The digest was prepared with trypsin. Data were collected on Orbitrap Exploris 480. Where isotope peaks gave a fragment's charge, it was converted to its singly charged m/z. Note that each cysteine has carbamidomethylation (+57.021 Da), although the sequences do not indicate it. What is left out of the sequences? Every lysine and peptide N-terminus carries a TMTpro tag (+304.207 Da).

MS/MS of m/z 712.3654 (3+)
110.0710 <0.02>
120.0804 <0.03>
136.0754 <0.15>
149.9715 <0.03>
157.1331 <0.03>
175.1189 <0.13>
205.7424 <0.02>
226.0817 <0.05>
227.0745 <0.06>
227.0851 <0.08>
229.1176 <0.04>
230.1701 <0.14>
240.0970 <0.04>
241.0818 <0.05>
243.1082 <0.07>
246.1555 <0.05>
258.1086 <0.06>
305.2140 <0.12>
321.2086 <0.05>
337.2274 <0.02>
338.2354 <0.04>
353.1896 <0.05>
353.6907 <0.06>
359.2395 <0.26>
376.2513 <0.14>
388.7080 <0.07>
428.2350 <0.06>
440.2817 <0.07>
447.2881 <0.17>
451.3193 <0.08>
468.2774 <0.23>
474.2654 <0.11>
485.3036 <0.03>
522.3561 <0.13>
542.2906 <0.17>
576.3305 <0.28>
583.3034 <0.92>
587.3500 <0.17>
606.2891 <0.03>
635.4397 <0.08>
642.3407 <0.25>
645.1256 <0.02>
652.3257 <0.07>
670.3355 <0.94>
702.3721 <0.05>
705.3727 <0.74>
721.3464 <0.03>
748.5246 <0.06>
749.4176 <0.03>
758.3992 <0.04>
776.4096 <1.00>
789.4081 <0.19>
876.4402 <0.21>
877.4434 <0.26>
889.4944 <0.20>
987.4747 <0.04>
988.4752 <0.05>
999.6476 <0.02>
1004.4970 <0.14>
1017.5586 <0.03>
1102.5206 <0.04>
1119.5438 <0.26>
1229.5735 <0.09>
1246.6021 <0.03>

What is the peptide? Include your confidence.
AAEEALQNQSSDLDLAR [high, 99%]

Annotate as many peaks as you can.
776.4096 [b5] | 705.3727 [b4] | 576.3305 [b3] | 359.2395 [y3] | 876.4402 [y8] | 889.4944 [b6] | 789.4081 [y7] | 447.2881 [b2] | 587.3500 [y5] | 1004.4970 [y9] | 376.2513 [b1] | 175.1189 [y1] | 305.2140 [whole tag] | 474.2654 [y4] | 1229.5735 [y11-NH3] | 243.1082 [int QN] | 702.3721 [y6] | 246.1555 [y2] | 987.4747 [y9-NH3] | 229.1176 [int DL] | 758.3992 [b5-H2O] | 1246.6021 [y11] | 1017.5586 [b7]

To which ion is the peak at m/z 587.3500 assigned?
The peak at m/z 587.3500 is y5: the last 5 residues (LDLAR), charge 1+.

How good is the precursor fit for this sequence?
Taking 712.3682 as the calculated m/z, the error equals -3.9 ppm.

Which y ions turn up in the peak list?
y1, y2, y3, y4, y5, y6, y7, y8, y9 and y11.